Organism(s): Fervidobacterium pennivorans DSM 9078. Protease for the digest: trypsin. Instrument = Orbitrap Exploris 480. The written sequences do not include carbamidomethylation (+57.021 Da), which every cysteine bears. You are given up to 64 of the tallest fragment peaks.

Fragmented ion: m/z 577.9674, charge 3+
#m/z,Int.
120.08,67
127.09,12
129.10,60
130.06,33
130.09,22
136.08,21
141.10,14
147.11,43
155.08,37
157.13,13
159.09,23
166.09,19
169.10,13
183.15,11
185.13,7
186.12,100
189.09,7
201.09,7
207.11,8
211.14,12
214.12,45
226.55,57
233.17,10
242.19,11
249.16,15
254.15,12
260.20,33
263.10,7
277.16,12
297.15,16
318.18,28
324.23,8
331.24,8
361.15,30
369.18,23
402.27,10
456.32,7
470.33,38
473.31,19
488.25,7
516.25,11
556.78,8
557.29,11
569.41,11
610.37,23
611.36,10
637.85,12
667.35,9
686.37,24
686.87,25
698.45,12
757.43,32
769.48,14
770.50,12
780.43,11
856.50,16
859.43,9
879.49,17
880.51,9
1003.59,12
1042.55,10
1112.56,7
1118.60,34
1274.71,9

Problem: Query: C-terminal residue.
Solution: Lysine [K].

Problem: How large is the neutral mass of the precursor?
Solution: 1730.880 Da [(m/z − 1.00728) × 3].

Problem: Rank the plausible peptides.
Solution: NVM[+15.9949]PGVDFVFHAAALK, firm

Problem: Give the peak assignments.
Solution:
120.08 imm F
127.09 internal PG-CO
129.10 y1-H2O
130.09 y1-NH3
147.11 y1
155.08 internal PG
157.13 internal AL-CO
185.13 internal AL
186.12 a2
214.12 b2
242.19 y2-H2O
254.15 internal PGV
260.20 y2
263.10 internal DF
297.15 b3-CH4SO
361.15 b3
369.18 internal PGVD
402.27 y4
473.31 y5
516.25 internal PGVDF
610.37 y6
637.85 y12^2+
686.37 y13^2+
686.87 y13^2+ isotope
757.43 y7
856.50 y8
1118.60 y10

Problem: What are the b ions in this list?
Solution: b2 and b3.

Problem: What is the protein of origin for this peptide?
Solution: UDP-glucose 4-epimerase (Ferpe_0104, H9U9S3), residues 71 to 86.